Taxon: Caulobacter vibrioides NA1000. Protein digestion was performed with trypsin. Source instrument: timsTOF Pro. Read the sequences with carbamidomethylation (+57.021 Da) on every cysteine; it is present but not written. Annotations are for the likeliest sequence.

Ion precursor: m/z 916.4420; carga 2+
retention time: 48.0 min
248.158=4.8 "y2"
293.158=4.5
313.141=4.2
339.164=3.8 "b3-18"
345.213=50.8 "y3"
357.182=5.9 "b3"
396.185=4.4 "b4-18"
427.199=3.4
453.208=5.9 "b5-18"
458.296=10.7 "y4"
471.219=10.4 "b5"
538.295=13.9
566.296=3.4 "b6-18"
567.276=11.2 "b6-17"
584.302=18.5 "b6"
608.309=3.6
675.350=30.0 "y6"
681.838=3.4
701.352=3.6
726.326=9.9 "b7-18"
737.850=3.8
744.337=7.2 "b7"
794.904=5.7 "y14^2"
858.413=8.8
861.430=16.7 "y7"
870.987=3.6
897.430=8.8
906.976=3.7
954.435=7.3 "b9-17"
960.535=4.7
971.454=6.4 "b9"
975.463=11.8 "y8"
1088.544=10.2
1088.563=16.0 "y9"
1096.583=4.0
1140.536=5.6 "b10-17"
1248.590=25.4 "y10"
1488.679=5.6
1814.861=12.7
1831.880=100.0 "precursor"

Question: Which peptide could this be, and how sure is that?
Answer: ENLGGICLNWGCIPTK (99%)